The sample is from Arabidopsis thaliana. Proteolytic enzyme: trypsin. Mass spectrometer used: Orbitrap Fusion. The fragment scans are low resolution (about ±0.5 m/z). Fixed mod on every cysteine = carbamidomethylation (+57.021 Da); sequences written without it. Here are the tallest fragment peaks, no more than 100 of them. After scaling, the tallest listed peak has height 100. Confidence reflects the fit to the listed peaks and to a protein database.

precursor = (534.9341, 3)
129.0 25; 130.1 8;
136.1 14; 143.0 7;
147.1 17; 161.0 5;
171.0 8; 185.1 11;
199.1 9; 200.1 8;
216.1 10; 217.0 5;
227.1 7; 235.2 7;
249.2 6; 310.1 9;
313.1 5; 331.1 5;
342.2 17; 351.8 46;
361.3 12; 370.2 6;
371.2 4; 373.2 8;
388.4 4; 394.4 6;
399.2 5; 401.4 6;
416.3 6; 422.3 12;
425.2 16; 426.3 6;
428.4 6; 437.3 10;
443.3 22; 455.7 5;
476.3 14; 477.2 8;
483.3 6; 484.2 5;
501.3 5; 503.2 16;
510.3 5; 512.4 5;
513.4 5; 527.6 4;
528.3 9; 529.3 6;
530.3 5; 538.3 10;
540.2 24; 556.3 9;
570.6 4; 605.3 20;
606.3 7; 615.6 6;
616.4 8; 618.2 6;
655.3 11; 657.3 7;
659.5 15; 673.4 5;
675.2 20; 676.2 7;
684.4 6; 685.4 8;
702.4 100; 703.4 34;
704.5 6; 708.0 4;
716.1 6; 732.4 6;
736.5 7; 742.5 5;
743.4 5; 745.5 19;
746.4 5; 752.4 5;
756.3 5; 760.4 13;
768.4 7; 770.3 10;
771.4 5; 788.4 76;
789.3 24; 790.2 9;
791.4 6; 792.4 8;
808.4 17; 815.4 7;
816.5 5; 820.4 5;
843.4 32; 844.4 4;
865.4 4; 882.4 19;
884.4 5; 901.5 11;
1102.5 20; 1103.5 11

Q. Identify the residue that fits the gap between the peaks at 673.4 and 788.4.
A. The gap comes to 115.0. The residue that fits is aspartate (D), residue mass 115.0.

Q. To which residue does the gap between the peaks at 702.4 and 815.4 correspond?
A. gap=113.0; residue=leucine or isoleucine (L/I); residue mass=113.1

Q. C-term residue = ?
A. K (lysine).

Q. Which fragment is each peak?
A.
m/z 147.1: y1 +K
m/z 361.3: y3 +TI
m/z 476.3: y4 +D
m/z 605.3: y5 +E
m/z 702.4: y6 +P
m/z 351.8: y6^2+
m/z 815.4: y7 +I
m/z 1102.5: y10 +GDD
m/z 659.5: y12^2+ +SK
m/z 745.5: y14^2+ +GD
m/z 373.2: b4
m/z 501.3: b5 +K
m/z 673.4: b7 +GD
m/z 788.4: b8 +D
m/z 901.5: b9 +I
m/z 129.0: y1-H2O
m/z 684.4: y6-H2O
m/z 483.3: b5-H2O
m/z 540.2: b6-H2O
m/z 655.3: b7-H2O
m/z 770.3: b8-H2O
m/z 606.3: y5 13C
m/z 703.4: y6 13C
m/z 771.4: b8-H2O 13C
m/z 789.3: b8 13C
m/z 1103.5: y10 13C

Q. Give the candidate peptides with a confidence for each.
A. LGDSKGDDIPEDTIK (prob. 99%)